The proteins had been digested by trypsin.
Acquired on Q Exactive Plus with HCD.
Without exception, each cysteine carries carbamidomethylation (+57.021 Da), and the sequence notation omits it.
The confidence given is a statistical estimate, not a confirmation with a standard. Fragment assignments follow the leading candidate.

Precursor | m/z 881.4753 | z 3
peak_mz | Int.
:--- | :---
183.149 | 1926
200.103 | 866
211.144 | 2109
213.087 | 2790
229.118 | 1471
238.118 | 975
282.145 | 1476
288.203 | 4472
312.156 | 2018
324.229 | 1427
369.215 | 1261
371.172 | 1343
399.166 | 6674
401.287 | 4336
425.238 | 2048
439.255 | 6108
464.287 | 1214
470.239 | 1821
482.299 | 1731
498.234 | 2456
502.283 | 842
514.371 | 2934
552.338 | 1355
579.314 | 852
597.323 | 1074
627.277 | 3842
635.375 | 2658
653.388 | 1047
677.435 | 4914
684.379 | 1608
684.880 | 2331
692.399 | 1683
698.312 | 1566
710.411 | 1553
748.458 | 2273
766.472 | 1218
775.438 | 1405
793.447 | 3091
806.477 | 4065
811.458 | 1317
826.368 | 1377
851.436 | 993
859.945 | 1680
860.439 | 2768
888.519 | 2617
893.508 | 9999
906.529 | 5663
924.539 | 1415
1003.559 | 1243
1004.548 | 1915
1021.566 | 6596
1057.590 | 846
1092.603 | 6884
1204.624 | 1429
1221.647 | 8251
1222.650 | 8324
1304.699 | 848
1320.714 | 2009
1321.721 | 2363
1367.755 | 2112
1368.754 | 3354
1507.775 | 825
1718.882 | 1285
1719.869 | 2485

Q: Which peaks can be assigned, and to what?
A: 288.203 -> y2+ +LR, 401.287 -> y3+ +L, 514.371 -> y4+ +L, 677.435 -> y5+ +Y, 806.477 -> y6+ +E, 893.508 -> y7+ +S, 1021.566 -> y8+ +Q, 1092.603 -> y9+ +A, 1221.647 -> y10+ +E, 1320.714 -> y11+ +V, 1718.882 -> y14+ +PDW, 859.945 -> y14++, 369.215 -> b4+, 482.299 -> b5+ +L, 597.323 -> b6+ +D, 710.411 -> b7+ +L, 811.458 -> b8+ +T, 924.539 -> b9+ +I, 1003.559 -> y8-H2O+, 1004.548 -> y8-NH3+, 502.283 -> y8-H2O++, 1204.624 -> y10-NH3+, 851.436 -> y14-NH3++, 238.118 -> b3-H2O+, 464.287 -> b5-H2O+, 579.314 -> b6-H2O+, 692.399 -> b7-H2O+, 793.447 -> b8-H2O+, 906.529 -> b9-H2O+, 1304.699 -> b12-H2O+, 183.149 -> int PL-CO, 200.103 -> int AQ, 211.144 -> int PL, 213.087 -> int PD, 229.118 -> int LD, 324.229 -> int PLL, 399.166 -> int PDW, 439.255 -> int PLLD, 498.234 -> int PDWV, 552.338 -> int PLLDL, 627.277 -> int PDWVE, 653.388 -> int PLLDLT, 698.312 -> int PDWVEA, 860.439 -> y14++ iso1, 1222.650 -> y10+ iso1, 1321.721 -> y11+ iso1

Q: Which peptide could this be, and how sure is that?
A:
1. GTPLLDLTIPDWVEAQSEYLLLR (secure)

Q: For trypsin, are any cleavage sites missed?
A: Missed sites: 0.

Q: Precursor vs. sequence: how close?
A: m/z (calc) = 881.4740; error = +1.4 ppm.

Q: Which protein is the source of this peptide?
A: Cation efflux system protein CusB (cusB, P77239), residues 147 to 169.